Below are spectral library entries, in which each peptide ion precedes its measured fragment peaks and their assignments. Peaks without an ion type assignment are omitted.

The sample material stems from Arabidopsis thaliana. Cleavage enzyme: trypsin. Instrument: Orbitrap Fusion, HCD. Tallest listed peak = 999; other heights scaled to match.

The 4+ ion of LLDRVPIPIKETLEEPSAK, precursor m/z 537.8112
[129.1014,451] <y1-H2O>;
[147.1120,211] <y1>;
[199.1792,270] <a2>;
[218.1496,169] <y2>;
[299.1874,197] <b5^2>;
[347.7136,925] <b6^2>;
[402.2331,714] <y4>;
[447.9125,104] <y12^3>;
[448.2435,139] <y12^3 isotope>;
[468.2776,227] <internal PIKE>;
[484.2869,164] <internal LDRV>;
[498.2978,231] <b4>;
[531.2727,214] <y5>;
[566.2944,513] <y10^2>;
[569.3758,146] <a5>;
[597.3686,999] <b5>;
[660.3117,194] <y6>;
[671.3617,685] <y12^2>;
[671.8625,720] <y12^2 isotope>;
[694.4183,208] <b6>;
[773.3969,151] <y7>;
[807.5013,329] <b7>;
[874.4456,348] <y8>;
[1003.4844,406] <y9>;
[1131.5863,349] <y10>
Reliability: 0.99

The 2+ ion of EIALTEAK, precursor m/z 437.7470
[84.0442,129] <immonium E-H2O>;
[84.0804,81] <immonium K-NH3>;
[86.0963,986] <immonium L/I>;
[102.0548,94] <a1>;
[129.1021,202] <y1-H2O>;
[130.0862,119] <y1-NH3>;
[147.1125,306] <y1>;
[157.1335,329] <internal IA-CO>;
[173.0914,46] <internal EA-CO>;
[183.0754,34] <internal EA-H2O>;
[185.1284,133] <internal IA>;
[200.1397,90] <y2-H2O>;
[201.0874,45] <internal EA>;
[201.1227,32] <y2-NH3>;
[213.0866,39] <internal TE-H2O>;
[215.1387,999] <a2>;
[218.1498,624] <y2>;
[225.1233,110] <b2-H2O>;
[231.0970,124] <internal TE>;
[243.1332,87] <b2>;
[284.1228,33] <internal TEA-H2O>;
[286.1754,48] <a3>;
[296.1594,94] <b3-H2O>;
[302.1342,116] <internal TEA>;
[307.6784,34] <y6-H2O^2>;
[329.1812,234] <y3-H2O>;
[347.1919,183] <y3>;
[415.2177,84] <internal ALTE>;
[448.2387,892] <y4>;
[543.3108,64] <y5-H2O>;
[561.3208,456] <y5>;
[614.3461,47] <y6-H2O>;
[632.3570,753] <y6>;
[745.4442,32] <y7>
Reliability: 0.99

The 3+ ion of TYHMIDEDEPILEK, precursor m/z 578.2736
[102.0543,241] <immonium E>;
[110.0706,141] <immonium H>;
[129.1014,99] <y1-H2O>;
[130.0858,85] <y1-NH3>;
[136.0753,40] <immonium Y>;
[147.1121,198] <y1>;
[183.1486,223] <internal PI-CO>;
[211.1435,185] <internal PI>;
[217.0813,139] <internal DE-CO>;
[227.0650,63] <internal DE-H2O>;
[237.1228,103] <a2>;
[243.1334,65] <internal LE>;
[245.0759,232] <internal DE>;
[258.1444,175] <y2-H2O>;
[269.1057,109] <internal HM>;
[276.1546,196] <y2>;
[300.1914,424] <y5^2>;
[301.1286,35] <internal YH>;
[324.2267,134] <internal PIL>;
[340.1856,33] <internal EPI>;
[360.1016,62] <internal DED>;
[372.1624,35] <b6-H2O^2>;
[381.1669,79] <b6^2>;
[382.1894,45] <internal HMI>;
[384.1649,43] <b3-H2O>;
[389.2390,525] <y3>;
[402.1770,562] <b3>;
[453.2684,147] <internal EPIL>;
[497.2165,136] <internal HMID>;
[502.3224,224] <y4>;
[503.2048,49] <b8^2>;
[505.2210,56] <a4>;
[515.2053,34] <b4-H2O>;
[533.2160,381] <b4>;
[599.3752,999] <y5>;
[618.3094,47] <a5>;
[646.2975,215] <b5>;
[710.4077,173] <y6-H2O>;
[728.4163,122] <y6>;
[761.3276,315] <b6>;
[843.4452,171] <y7>;
[890.3654,130] <b7>;
[987.3907,42] <b8-H2O>;
[1005.3969,346] <b8>;
[1116.4277,39] <b9-H2O>;
[1134.4354,149] <b9>
Reliability: 0.99